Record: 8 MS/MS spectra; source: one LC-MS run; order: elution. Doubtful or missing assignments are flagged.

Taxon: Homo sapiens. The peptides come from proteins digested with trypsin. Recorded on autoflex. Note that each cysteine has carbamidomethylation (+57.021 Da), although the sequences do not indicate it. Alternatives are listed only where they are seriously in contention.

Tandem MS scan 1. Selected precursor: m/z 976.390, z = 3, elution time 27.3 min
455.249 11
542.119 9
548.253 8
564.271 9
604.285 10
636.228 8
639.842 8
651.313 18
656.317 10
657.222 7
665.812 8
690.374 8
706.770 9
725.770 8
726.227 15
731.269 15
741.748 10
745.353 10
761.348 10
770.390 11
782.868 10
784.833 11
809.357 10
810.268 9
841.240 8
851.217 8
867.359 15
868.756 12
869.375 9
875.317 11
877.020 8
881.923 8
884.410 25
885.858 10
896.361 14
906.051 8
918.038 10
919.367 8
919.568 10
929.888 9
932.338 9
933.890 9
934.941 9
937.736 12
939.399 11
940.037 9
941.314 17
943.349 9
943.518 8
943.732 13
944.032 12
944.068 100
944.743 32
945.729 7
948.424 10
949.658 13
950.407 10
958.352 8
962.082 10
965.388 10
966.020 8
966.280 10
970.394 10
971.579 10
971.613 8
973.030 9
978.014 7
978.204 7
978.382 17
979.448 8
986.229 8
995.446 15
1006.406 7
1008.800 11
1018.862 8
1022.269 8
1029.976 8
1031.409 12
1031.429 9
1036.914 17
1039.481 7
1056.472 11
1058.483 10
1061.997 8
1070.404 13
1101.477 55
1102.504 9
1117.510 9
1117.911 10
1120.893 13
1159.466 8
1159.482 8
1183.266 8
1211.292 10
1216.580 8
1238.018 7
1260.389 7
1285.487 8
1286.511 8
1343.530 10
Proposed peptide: LQDS(+79.97)SDPDTGSEEEGSSRLS(+79.97)PPHSPR 0.20; alternatively LQDSS(+79.97)DPDTGSEEEGSSRLS(+79.97)PPHSPR 0.15
The fragments leave the site open.
Assigned peaks, assuming the first: 690.374 [y6], 995.446 [y18(2+)], 1101.477 [y20(2+) +PD], 1343.530 [y24(2+)], 970.394 [prec-18(3+)]

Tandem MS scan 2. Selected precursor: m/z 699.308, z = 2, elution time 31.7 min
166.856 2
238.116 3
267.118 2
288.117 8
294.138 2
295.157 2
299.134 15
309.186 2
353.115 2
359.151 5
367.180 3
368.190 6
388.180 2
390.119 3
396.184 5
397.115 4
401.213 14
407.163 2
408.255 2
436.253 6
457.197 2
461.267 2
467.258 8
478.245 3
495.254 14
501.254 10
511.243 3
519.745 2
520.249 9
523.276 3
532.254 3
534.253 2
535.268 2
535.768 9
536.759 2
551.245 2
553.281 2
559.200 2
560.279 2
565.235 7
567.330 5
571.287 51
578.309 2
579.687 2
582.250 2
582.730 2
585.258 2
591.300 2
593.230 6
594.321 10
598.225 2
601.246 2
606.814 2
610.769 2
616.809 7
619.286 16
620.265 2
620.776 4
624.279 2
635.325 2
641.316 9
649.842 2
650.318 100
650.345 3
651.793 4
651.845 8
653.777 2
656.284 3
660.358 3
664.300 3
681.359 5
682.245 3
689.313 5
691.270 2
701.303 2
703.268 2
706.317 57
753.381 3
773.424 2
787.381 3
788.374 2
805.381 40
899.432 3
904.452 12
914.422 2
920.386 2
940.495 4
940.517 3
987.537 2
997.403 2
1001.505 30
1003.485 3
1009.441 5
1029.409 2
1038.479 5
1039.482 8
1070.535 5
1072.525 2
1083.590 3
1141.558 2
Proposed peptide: SAAS(+79.97)PVVSSMPER 0.99
Assigned peaks: 401.213 [y3 +PER], 532.254 [y4 +M], 619.286 [y5 +S], 706.317 [y6 +S], 805.381 [y7 +V], 904.452 [y8 +V], 1001.505 [y9 +P], 501.254 [y9(2+)], 397.115 [b4], 593.230 [b6 +PV], 997.403 [b10], 787.381 [y7-18], 1070.535 [y10-98], 535.768 [y10-98(2+)], 1141.558 [y11-98], 571.287 [y11-98(2+)], 299.134 [b4-98], 396.184 [b5-98], 495.254 [b6-98], 594.321 [b7-98], 681.359 [b8-98], 899.432 [b10-98], 565.235 [a6], 650.318 [prec-98(2+)]

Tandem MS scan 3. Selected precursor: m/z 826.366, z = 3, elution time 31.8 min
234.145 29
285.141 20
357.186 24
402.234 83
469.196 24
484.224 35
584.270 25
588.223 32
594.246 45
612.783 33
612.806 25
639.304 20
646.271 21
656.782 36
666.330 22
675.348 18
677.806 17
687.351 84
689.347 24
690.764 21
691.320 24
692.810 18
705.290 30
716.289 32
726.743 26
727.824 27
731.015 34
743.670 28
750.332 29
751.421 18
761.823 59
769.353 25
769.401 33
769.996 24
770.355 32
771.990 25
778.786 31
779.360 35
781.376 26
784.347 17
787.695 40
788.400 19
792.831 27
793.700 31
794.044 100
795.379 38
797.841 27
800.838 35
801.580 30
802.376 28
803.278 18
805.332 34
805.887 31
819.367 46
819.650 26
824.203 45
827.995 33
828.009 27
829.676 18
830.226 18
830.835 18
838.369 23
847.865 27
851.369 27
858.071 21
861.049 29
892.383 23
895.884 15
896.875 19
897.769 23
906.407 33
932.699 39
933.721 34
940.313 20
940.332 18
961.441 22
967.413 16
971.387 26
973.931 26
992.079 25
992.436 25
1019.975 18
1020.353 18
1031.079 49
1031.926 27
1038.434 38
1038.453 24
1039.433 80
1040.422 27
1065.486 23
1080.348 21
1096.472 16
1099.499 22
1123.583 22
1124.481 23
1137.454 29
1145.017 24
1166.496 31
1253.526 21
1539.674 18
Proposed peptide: TATS(+79.97)PKETVEEGVEHDPGMPASK 0.70; alternatively T(+79.97)ATSPKETVEEGVEHDPGMPASK 0.10; alternatively TAT(+79.97)SPKETVEEGVEHDPGMPASK 0.05
The fragments leave the site open.
Assigned peaks, assuming the first: 234.145 [y2 +SK], 402.234 [y4 +PA], 687.351 [y7 +PGM], 802.376 [y8 +D], 584.270 [y11(2+) +VEH], 612.783 [y12(2+) +G], 906.407 [y17(2+)], 1124.481 [b10], 1253.526 [b11 +E], 838.369 [b15(2+)], 895.884 [b16(2+) +D], 1038.434 [b19(2+) +PGM], 961.441 [y18-18(2+)], 793.700 [prec-98(3+)]

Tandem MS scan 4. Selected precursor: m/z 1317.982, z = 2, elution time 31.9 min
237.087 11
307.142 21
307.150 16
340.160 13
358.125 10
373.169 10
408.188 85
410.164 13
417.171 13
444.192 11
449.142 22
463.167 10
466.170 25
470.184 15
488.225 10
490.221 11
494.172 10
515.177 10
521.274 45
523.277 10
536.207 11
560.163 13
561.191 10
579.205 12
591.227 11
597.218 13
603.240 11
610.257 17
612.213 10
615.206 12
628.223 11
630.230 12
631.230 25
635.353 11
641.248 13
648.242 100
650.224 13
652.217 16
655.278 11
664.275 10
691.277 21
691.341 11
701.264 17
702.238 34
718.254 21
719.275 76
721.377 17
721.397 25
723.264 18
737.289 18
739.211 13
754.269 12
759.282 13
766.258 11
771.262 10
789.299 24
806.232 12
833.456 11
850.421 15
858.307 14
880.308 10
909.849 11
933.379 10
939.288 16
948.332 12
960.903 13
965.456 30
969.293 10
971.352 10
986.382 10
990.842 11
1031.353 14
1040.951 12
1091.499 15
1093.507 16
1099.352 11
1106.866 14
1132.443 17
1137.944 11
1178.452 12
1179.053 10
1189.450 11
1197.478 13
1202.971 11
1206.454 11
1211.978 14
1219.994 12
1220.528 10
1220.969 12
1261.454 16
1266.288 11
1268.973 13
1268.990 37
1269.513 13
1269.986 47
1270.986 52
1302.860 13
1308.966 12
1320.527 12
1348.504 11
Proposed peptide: GGSCSQAACSNS(+79.97)AQGS(+79.97)DESLITCK 0.65; alternatively GGSCSQAACS(+79.97)NSAQGS(+79.97)DESLITCK 0.30
The fragments leave the site open.
Assigned peaks, assuming the first: 307.142 [y2 +CK], 408.188 [y3 +T], 521.274 [y4 +I], 721.397 [y6 +SL], 850.421 [y7 +E], 965.456 [y8 +D], 1132.443 [y9 +S(+79.97)], 449.142 [b5], 648.242 [b7 +QA], 719.275 [b8 +A], 1091.499 [y10-98], 909.849 [y16-98(2+)], 1211.978 [y22-98(2+)], 630.230 [b7-18], 701.264 [b8-18], 702.238 [b8-17], 948.332 [b10-18], 1348.504 [b14-98], 691.277 [a8], 1268.990 [prec-98(2+)], 1308.966 [prec-18(2+)]

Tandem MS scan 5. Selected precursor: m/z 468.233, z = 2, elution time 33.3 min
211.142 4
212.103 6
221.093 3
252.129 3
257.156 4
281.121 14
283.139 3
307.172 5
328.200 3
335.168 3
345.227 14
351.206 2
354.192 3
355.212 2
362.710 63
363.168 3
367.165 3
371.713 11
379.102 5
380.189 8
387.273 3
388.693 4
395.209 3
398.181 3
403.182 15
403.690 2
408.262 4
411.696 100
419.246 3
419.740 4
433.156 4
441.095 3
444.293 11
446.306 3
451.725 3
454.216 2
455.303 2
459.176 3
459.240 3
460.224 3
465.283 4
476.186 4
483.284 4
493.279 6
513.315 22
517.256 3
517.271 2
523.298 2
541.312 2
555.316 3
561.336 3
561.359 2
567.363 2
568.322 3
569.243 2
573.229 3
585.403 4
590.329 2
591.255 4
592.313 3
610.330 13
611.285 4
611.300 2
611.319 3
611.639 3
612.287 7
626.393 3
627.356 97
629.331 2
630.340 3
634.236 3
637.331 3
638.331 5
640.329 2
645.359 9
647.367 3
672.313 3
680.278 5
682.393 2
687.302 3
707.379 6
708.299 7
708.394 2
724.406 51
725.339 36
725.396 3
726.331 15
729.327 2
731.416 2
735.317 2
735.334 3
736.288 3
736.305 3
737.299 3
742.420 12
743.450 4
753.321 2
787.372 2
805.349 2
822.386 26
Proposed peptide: LPNS(+79.97)VLGR 0.99
Assigned peaks: 345.227 [y3 +LGR], 444.293 [y4 +V], 611.285 [y5 +S(+79.97)], 725.339 [y6 +N], 363.168 [y6(2+)], 822.386 [y7 +P], 411.696 [y7(2+)], 211.142 [b2 +LP], 591.255 [b5 +NS(+79.97)V], 328.200 [y3-17], 513.315 [y5-98], 257.156 [y5-98(2+)], 627.356 [y6-98], 708.299 [y6-17], 724.406 [y7-98], 805.349 [y7-17], 362.710 [y7-98(2+)], 403.182 [y7-17(2+)], 307.172 [b3-18], 493.279 [b5-98], 687.302 [b6-17], 419.246 [prec-98(2+)], 459.240 [prec-18(2+)], 212.103 [int PN], 379.102 [int PNS(+79.97)]

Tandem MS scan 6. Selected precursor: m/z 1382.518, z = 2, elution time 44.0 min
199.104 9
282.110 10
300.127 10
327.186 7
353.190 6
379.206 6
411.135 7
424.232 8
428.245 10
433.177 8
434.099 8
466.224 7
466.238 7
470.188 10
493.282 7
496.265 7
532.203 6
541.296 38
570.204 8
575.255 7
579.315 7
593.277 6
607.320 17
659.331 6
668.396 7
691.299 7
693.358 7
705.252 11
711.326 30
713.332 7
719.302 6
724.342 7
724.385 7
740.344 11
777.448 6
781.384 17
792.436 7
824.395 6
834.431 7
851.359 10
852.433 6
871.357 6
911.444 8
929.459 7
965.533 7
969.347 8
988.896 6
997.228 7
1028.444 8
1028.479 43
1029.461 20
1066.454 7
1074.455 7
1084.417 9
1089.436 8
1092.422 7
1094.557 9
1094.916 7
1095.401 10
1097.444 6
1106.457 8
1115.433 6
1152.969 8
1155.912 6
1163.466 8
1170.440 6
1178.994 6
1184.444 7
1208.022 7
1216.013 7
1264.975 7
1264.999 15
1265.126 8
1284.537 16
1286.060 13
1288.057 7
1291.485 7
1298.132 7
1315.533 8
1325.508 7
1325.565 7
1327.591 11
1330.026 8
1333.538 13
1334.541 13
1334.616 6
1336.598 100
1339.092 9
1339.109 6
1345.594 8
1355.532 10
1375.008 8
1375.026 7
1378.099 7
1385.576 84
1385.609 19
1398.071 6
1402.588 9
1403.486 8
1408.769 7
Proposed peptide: NLEHLSSFS(+79.97)S(+79.97)DEDDPGYSQDAYK 0.50
Assigned peaks: 711.326 [y6], 1028.479 [y9 +PGY], 1325.508 [y22(2+)], 607.320 [b5], 781.384 [b7 +SS], 911.444 [b8-17], 1333.538 [prec-98(2+)]

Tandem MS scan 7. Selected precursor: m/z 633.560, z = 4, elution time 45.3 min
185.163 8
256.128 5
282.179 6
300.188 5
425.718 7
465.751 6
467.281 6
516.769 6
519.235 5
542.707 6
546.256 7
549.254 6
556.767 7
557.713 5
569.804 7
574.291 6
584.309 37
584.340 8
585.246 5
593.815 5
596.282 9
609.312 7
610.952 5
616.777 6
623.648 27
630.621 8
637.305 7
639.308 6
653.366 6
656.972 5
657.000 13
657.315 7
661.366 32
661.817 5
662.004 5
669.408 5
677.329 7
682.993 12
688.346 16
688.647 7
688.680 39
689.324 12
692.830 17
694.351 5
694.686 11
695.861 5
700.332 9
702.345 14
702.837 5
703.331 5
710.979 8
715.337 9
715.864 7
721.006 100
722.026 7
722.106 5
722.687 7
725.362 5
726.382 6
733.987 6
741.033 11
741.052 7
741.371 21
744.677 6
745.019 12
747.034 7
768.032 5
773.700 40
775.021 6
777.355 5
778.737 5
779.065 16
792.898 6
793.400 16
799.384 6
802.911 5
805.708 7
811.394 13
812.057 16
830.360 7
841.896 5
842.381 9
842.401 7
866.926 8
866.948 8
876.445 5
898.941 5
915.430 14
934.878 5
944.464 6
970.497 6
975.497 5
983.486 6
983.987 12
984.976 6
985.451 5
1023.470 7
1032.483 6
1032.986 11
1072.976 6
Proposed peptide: VLSAPPHFHFGQTNRT(+79.97)PEFLR 0.95
Assigned peaks: 661.366 [y5], 842.381 [y6 +T(+79.97)], 556.767 [y8(2+) +NR], 841.896 [y13(2+)], 915.430 [y14(2+) +F], 1032.483 [y16(2+) +PH], 721.006 [y17(3+) +P], 773.700 [y19(3+) +SA], 811.394 [y20(3+) +L], 300.188 [b3 +VLS], 792.898 [y13-98(2+)], 983.486 [y16-98(2+)], 1023.470 [y16-18(2+)], 282.179 [b3-18], 185.163 [a2], 256.128 [int SAP], 842.401 [y13(2+) isotope], 983.987 [y16-98(2+) isotope], 1032.986 [y16(2+) isotope]

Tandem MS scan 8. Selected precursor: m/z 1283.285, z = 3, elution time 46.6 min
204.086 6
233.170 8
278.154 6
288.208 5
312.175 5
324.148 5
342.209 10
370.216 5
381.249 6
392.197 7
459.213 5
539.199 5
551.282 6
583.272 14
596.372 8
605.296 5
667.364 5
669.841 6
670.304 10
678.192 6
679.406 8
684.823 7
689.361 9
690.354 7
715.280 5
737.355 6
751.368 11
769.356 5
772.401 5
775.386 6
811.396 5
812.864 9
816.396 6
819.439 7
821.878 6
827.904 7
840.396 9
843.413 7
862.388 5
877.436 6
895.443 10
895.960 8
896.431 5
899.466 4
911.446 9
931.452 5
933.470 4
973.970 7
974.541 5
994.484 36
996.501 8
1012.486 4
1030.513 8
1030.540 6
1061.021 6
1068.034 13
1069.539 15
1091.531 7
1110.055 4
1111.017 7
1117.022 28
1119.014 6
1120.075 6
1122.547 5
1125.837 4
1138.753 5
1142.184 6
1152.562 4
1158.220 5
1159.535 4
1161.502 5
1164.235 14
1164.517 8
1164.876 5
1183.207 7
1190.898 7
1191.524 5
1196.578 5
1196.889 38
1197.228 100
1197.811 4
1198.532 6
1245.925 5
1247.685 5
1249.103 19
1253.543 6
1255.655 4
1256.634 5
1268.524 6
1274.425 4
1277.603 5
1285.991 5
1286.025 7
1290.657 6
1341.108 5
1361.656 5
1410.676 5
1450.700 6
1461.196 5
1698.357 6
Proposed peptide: IFPPETSASVAATPPPSTASAPAAVNSSAS(+79.97)ADKPLSNMK 0.15; alternatively IFPPETSASVAATPPPSTASAPAAVNSS(+79.97)ASADKPLSNMK 0.10; alternatively IFPPETSASVAAT(+79.97)PPPSTASAPAAVNSSASADKPLSNMK 0.10; alternatively IFPPETSASVAATPPPSTASAPAAVNS(+79.97)SASADKPLSNMK 0.10
The fragments leave the site open.
Assigned peaks, assuming the first: 278.154 [y2 +MK], 392.197 [y3 +N], 689.361 [y6 +PLS], 1196.578 [y37(3+)], 772.401 [b7], 843.413 [b8 +A], 1450.700 [y30-18(2+)], 1277.603 [prec-17(3+)]